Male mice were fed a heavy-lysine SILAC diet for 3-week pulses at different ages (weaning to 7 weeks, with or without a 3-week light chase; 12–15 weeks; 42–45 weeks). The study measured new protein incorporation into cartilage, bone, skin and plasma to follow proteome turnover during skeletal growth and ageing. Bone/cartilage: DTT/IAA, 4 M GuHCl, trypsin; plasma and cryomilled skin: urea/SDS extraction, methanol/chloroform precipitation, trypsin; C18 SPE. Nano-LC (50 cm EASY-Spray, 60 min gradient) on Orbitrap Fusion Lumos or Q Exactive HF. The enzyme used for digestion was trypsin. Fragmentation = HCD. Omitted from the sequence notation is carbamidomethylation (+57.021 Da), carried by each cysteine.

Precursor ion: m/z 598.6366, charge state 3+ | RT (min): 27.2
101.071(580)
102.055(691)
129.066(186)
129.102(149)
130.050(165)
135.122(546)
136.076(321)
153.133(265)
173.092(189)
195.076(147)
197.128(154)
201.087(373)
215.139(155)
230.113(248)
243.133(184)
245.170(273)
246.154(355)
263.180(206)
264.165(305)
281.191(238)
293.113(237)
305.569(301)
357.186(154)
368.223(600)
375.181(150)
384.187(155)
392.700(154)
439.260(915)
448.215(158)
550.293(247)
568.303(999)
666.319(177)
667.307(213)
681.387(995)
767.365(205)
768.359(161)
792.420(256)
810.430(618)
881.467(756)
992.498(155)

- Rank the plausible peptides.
  QK[Label:13C(6)]YEETQAELEASQK[Label:13C(6)]
Confidence: confident
Competing matches: -

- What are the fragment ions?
  y1 (153.133); y2 (281.191); y3 (368.223); y4 (439.260); y5 (568.303); y6 (681.387); y7 (810.430); y8 (881.467); b2 (263.180); y1-H2O (135.122); y2-NH3 (264.165); y5-H2O (550.293); y7-H2O (792.420); y9-NH3 (992.498); b2-H2O (245.170); b2-NH3 (246.154); b5-H2O (666.319); b5-NH3 (667.307); b6-H2O (767.365); b6-H2O++ (384.187); b7-H2O++ (448.215); a1 (101.071); AE-CO internal (173.092); AE internal (201.087); EL-CO internal (215.139); TQ internal (230.113); EL internal (243.133); YE internal (293.113); imm E (102.055); imm Y (136.076)

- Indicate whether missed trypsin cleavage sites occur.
  No, none.

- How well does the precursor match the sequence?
  Since the calculated m/z is 598.6367, the error works out to -0.1 ppm.

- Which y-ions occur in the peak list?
  y1, y2, y3, y4, y5, y6, y7 and y8.

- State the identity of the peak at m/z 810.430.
  m/z 810.430 is identified as y7, representing the last 7 residues (ELEASQK), charge 1+.